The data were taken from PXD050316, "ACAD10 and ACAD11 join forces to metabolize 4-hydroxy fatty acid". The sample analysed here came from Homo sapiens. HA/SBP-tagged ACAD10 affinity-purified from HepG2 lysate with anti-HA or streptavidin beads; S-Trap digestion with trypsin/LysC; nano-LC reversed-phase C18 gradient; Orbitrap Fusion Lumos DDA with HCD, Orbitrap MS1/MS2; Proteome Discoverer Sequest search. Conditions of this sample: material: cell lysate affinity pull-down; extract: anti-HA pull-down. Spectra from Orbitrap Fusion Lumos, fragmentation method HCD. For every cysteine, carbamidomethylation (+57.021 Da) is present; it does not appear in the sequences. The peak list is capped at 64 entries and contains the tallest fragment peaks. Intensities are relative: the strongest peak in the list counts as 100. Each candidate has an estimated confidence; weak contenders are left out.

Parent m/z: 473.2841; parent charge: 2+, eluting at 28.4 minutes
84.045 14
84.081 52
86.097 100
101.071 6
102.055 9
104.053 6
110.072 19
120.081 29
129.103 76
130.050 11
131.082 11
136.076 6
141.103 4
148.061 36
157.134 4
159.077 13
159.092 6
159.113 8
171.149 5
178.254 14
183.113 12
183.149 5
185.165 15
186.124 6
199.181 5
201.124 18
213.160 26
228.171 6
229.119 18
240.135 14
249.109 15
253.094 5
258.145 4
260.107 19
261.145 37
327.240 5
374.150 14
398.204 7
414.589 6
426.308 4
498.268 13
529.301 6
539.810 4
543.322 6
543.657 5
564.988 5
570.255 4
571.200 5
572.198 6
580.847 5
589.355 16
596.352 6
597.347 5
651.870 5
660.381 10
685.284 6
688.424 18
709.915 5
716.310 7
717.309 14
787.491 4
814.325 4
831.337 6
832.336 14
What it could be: {"ASVVKVLTE": "99%"}
Mass error: -0.6 ppm
Bond coverage: 5 of 8
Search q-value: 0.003
Source protein: Treacle protein (TCOF1, Q13428)
Location: 1313-1321
Species: Homo sapiens
Peptide ends: one end was not made by the enzyme
Order taken from the database: A1-S2, K5-L7
Fragment assignments:
148.061,y1
249.109,y2
589.355,y5
688.424,y6
787.491,y7
159.077,b2
258.145,b3
130.050,y1-H2O
240.135,b3-H2O
131.082,a2
327.240,VVK internal
426.308,VVKV internal
84.045,Imm-E-H2O
84.081,Imm-K-NH3
86.097,Imm-L/I
102.055,Imm-E